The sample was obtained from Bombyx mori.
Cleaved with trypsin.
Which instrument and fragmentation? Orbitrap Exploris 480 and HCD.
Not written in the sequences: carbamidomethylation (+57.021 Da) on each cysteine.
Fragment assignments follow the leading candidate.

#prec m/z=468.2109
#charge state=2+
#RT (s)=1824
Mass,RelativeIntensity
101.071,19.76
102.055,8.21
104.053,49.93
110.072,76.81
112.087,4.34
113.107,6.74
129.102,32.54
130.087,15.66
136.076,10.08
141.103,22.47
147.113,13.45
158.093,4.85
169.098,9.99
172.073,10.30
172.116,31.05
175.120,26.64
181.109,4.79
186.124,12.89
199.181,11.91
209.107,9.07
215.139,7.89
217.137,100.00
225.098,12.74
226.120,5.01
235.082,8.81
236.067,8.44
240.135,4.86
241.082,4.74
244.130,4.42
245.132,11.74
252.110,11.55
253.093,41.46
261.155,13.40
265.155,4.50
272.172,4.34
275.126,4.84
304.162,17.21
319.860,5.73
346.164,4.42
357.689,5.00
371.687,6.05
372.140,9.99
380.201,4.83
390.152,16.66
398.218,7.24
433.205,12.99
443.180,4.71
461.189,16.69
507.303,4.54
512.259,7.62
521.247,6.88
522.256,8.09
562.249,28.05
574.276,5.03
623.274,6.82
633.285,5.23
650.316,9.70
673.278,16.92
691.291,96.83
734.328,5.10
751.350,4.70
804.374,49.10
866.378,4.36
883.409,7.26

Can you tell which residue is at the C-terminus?
Arginine, symbol R.

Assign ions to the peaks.
| m/z | ion |
|---|---|
| 175.12 | y1+ |
| 304.16 | y2+ |
| 433.21 | y3+ |
| 562.25 | y4+ |
| 691.29 | y5+ |
| 804.37 | y6+ |
| 245.13 | b2+ |
| 158.09 | y1-NH3+ |
| 673.28 | y5-H2O+ |
| 217.14 | a2+ |
| 102.06 | immonium E |
| 104.05 | immonium M |
| 112.09 | immonium R-NH3 |

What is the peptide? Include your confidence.
#1 MLEEEER, 0.99